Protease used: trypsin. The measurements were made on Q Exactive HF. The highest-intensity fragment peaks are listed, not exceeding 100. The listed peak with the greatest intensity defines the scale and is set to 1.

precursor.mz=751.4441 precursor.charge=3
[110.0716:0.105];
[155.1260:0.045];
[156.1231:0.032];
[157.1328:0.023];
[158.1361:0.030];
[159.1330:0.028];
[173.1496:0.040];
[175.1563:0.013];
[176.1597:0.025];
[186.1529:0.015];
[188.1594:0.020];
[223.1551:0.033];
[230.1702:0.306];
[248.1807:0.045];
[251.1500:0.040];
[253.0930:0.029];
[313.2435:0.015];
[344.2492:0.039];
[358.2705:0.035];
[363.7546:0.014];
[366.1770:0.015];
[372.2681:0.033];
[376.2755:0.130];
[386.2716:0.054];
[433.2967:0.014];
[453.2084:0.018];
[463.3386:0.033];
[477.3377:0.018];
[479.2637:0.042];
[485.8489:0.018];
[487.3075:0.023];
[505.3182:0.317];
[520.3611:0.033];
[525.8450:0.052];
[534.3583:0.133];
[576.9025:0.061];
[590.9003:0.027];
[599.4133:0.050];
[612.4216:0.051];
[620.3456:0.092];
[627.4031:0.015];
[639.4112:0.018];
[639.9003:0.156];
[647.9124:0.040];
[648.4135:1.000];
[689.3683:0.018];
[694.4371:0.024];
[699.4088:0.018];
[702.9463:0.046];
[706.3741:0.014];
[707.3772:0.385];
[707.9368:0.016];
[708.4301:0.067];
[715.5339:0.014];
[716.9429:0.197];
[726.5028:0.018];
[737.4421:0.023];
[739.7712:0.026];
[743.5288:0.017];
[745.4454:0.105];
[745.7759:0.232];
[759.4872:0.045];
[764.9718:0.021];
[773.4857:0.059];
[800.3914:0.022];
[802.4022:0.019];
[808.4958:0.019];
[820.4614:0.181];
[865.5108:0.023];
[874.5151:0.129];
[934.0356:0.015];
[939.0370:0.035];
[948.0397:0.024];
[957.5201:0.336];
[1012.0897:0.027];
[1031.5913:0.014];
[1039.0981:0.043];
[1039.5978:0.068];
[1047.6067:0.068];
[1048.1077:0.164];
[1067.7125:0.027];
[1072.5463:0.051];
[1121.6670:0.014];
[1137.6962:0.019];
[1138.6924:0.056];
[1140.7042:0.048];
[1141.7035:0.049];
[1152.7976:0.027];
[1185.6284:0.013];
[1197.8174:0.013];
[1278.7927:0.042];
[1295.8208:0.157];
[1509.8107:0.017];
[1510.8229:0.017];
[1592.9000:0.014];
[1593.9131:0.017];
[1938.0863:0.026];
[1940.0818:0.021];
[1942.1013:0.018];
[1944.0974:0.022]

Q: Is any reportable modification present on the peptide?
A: Yes. Modification list: a TMT 6/10/11-plex tag on the N-terminus, a TMT 6/10/11-plex tag on K2 and a TMT 6/10/11-plex tag on K13.

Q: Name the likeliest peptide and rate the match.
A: (tmt)-RK(tmt)PLNIDHLSDEK(tmt)
Confidence in the match: 99%

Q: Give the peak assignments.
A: 110.0716 imm(H); 223.1551 HL-CO internal; 230.1702 tag ion; 251.1500 HL internal; 253.0930 DH internal; 358.2705 y1-H2O; 363.7546 b2-NH3^2+; 366.1770 IDH internal; 372.2681 b2^2+; 376.2755 y1; 386.2716 b1; 453.2084 DHLS internal; 477.3377 b4^2+; 479.2637 y6^2+; 487.3075 y2-H2O; 505.3182 y2; 525.8450 b5-NH3^2+; 534.3583 b5^2+; 590.9003 b6^2+; 620.3456 y3; 639.4112 b7-H2O^2+; 639.9003 b7-NH3^2+; 648.4135 b7^2+; 689.3683 y4-H2O; 707.3772 y4; 707.9368 b8-H2O^2+; 708.4301 b8-NH3^2+; 715.5339 a2; 716.9429 b8^2+; 726.5028 b2-NH3; 743.5288 b2; 745.4454 p-H2O^3+; 745.7759 p-NH3^3+; 764.9718 b9-NH3^2+; 773.4857 b9^2+; 820.4614 y5; 865.5108 b11-H2O^2+; 874.5151 b11^2+; 934.0356 y12^2+; 939.0370 b12^2+; 957.5201 y6; 1067.7125 b5; 1072.5463 y7; 1185.6284 y8; 1278.7927 b7-NH3; 1295.8208 b7; 1509.8107 y11; 1510.8229 y11 iso1

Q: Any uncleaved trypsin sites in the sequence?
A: 1 altogether: after R1.

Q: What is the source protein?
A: Troponin T, fast skeletal muscle (A0A9L0TRT1), residues 332 to 344 (other genes whose proteins hold it: 7).